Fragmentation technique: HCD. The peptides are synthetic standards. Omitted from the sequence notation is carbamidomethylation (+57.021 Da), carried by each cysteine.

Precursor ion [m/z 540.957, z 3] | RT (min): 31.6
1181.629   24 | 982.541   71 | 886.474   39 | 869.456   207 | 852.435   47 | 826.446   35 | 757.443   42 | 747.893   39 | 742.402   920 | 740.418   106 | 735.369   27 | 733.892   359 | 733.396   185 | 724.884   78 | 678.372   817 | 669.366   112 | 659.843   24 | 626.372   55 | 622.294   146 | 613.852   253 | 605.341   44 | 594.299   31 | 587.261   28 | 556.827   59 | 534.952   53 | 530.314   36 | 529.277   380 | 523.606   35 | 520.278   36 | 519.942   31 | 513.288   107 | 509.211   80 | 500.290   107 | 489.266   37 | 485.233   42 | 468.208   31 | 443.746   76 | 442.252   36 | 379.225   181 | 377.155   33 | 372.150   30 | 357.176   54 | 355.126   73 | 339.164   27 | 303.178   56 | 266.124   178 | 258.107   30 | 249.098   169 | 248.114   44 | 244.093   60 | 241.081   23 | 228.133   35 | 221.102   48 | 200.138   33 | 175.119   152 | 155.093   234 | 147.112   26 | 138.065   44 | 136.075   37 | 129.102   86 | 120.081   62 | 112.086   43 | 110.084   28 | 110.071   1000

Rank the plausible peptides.
HQENLIENLARQR
Reliability: very strong

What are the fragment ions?
110.071 = H immonium, 112.086 = R-NH3 immonium, 175.119 = y1, 200.138 = internal NL-CO, 228.133 = internal NL, 244.093 = internal EN, 248.114 = b2-H2O, 249.098 = b2-NH3, 258.107 = internal QE, 266.124 = b2, 303.178 = y2, 339.164 = internal ENL-H2O, 357.176 = internal ENL, 372.150 = internal QEN, 377.155 = b3-H2O, 379.225 = y6++, 442.252 = y3-NH3, 443.746 = y7++, 485.233 = internal QENL, 500.290 = y8++, 509.211 = b4, 513.288 = y4-NH3, 530.314 = y4, 534.952 = parent-H2O+++, 556.827 = y9++, 594.299 = a5, 605.341 = y10-NH3++, 613.852 = y10++, 622.294 = b5, 626.372 = y5-NH3, 659.843 = b11++, 669.366 = y11-H2O++, 678.372 = y11++, 733.396 = y12-H2O++, 733.892 = y12-NH3++, 740.418 = y6-NH3, 742.402 = y12++, 757.443 = y6, 869.456 = y7-NH3, 982.541 = y8-NH3

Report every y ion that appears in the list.
y1, y2, y4, y6, y7, y8, y9, y10, y11 and y12.

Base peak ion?
m/z 110.071 is assigned as H immonium, that is, the immonium ion of histidine.

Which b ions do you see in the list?
b2, b4, b5 and b11.